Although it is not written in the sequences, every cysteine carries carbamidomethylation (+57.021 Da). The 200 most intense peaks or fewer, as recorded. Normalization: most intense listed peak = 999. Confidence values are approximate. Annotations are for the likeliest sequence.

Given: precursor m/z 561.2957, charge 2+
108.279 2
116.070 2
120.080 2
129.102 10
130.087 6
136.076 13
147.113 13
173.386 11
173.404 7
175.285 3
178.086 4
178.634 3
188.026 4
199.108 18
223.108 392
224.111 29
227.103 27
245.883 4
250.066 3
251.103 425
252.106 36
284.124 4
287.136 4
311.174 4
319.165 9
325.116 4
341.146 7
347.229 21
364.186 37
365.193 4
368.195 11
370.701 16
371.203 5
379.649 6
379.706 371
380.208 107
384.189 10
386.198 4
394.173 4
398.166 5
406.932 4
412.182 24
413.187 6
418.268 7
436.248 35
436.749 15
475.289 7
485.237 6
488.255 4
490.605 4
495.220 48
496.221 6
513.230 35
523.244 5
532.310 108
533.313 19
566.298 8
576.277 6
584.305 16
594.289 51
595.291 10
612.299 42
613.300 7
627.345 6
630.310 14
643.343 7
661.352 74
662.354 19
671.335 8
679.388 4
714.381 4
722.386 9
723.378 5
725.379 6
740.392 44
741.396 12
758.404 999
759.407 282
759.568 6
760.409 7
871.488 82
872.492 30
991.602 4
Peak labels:
| m/z | ion |
|---|---|
| 147.113 | y1 |
| 347.229 | y3 |
| 418.268 | y4 |
| 475.289 | y5 |
| 532.310 | y6 |
| 661.352 | y7 |
| 758.404 | y8 |
| 379.706 | y8(2+) |
| 871.488 | y9 |
| 436.248 | y9(2+) |
| 251.103 | b2 |
| 364.186 | b3 |
| 129.102 | y1-H2O |
| 130.087 | y1-NH3 |
| 643.343 | y7-H2O |
| 740.392 | y8-H2O |
| 370.701 | y8-H2O(2+) |
| 223.108 | a2 |
| 199.108 | int PE-CO |
| 227.103 | int PE |
| 284.124 | int PEG |
| 287.136 | int GGAT |
| 341.146 | int PEGG |
| 412.182 | int PEGGA |
| 513.230 | int PEGGAT |
| 136.076 | immonium Y |
| 224.111 | a2 M+1 |
| 252.106 | b2 M+1 |
| 365.193 | b3 M+1 |
| 371.203 | y8-H2O(2+) M+1 |
| 380.208 | y8(2+) M+1 |
| 413.187 | int PEGGA M+1 |
| 436.749 | y9(2+) M+1 |
| 533.313 | y6 M+1 |
| 662.354 | y7 M+1 |
| 741.396 | y8-H2O M+1 |
| 759.407 | y8 M+1 |
| 760.409 | y8 M+2 |
| 872.492 | y9 M+1 |
Candidate: SYIPEGGATVK
Confidence: 99%
Runners-up: none close
PTMs: none; Formula: C50H80N12O17; Calculated mass: 1120.5764 Da; Share of listed intensity explained: 90%; Backbone bonds with an ion: 8 of 10; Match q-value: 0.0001; Source protein: Uncharacterized protein (FEAC_07730, A0A0D8FWN4); Protein positions: 18-28; Species: Ferrimicrobium acidiphilum

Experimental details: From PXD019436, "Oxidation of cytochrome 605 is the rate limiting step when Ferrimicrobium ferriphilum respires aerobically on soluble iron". Organism: Ferrimicrobium acidiphilum DSM 19497. Experimental condition: run type: fraction series; strain: DSM 19497; material: cells; fraction: basic reverse phase fraction 05. Protease used: trypsin. Mass spectrometer: Orbitrap Fusion. Fragmentation method: HCD.